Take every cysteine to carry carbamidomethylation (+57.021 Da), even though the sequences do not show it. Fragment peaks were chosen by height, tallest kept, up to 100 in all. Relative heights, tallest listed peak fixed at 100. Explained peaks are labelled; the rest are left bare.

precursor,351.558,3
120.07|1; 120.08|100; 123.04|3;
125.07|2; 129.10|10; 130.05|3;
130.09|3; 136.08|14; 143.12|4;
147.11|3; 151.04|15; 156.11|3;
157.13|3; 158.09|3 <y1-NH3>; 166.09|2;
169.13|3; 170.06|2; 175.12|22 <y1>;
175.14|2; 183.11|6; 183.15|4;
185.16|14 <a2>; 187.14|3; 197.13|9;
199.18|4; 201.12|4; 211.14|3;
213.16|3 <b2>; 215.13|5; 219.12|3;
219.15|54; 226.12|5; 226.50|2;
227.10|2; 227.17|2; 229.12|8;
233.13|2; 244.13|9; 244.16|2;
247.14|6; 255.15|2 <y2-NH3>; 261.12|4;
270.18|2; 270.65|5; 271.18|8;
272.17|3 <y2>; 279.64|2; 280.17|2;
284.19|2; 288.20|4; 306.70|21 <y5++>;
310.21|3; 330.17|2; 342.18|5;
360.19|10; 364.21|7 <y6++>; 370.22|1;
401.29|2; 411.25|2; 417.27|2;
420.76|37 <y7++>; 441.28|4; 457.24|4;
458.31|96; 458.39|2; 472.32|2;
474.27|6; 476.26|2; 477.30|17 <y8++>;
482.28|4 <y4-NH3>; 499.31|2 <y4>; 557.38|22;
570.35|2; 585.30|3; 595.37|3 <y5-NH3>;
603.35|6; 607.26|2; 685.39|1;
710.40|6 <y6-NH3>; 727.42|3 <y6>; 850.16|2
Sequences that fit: {"VLLDIARPR": "near certain"}
Modified residues: none
Elemental formula: C47H85N15O12
Theoretical neutral mass: 1051.6502 Da
Intensity explained: 23%
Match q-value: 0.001

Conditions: The sample analysed here came from Sporothrix sp. The enzyme used for digestion was trypsin. These are HCD spectra acquired on Orbitrap Exploris 480.